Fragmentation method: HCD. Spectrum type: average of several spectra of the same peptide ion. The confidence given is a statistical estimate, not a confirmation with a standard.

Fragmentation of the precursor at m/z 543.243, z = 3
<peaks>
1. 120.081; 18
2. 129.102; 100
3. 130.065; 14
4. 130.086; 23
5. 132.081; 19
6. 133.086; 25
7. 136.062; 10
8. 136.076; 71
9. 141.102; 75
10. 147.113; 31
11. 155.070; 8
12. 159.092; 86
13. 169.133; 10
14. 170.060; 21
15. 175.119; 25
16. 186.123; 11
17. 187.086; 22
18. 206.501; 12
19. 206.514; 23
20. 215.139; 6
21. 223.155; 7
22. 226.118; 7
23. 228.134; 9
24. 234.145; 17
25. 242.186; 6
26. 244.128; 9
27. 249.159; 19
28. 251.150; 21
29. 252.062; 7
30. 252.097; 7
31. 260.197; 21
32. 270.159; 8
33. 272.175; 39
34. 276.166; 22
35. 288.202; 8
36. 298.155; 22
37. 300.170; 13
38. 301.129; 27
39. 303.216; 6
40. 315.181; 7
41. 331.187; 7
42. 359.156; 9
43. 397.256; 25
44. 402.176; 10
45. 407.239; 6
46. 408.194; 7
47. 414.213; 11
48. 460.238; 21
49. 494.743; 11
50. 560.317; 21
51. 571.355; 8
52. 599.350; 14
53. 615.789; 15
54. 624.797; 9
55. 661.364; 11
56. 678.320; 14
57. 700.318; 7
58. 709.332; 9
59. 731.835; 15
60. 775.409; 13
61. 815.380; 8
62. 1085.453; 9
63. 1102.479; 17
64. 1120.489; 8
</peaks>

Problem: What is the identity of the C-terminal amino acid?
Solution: It is lysine (K).

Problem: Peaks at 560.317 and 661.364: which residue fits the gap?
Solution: They sit 101.047 apart, and that matches threonine (T) (residue mass 101.048).

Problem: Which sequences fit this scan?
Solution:
1. LWK[Phospho]DDDNTYHLK	near certain

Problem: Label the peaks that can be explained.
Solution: 129.102: y_1-H2O | 130.086: y_1-NH3 | 136.076: immonium Y | 147.113: y_1 | 159.092: immonium W | 242.186: y_2-H2O | 260.197: y_2 | 272.175: a_2 | 300.170: b_2 | 331.187: y_5++ | 397.256: y_3 | 402.176: TYH internal | 414.213: YHL internal | 560.317: y_4 | 661.364: y_5 | 775.409: y_6 | 1102.479: y_9-H2O | 1120.489: y_9

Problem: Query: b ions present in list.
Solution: b2.